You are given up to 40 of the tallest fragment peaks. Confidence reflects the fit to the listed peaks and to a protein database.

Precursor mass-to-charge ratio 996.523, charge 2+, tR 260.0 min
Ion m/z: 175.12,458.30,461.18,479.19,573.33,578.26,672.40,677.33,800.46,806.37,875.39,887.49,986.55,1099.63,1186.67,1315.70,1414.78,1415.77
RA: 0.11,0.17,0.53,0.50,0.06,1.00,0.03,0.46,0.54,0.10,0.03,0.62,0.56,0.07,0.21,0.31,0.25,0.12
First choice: FN(-nh3)SFVVESLVSGAVDALVR (moderate)
Precursor neutral mass: 1991.031 Da
Fragment ions:
- y1, 175.12
- y4, 458.30
- y5, 573.33
- y6, 672.40
- y8, 800.46
- y9, 887.49
- y10, 986.55
- y12, 1186.67
- y13, 1315.70
- y14, 1414.78
- b4, 479.19
- b5, 578.26
- b6, 677.33
- b7, 806.37
- b4-H2O, 461.18
- b8-H2O, 875.39

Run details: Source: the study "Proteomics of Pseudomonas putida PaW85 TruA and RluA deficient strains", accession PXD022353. The sample is from Pseudomonas putida KT2440. Recorded for this sample: strain: PaW85 (KT2440 isogenic); material: whole cells; genotype: wild type; medium: M9 glucose + casamino acids; time: mid-log phase. Digestion enzyme: trypsin. MS used: LTQ Orbitrap XL.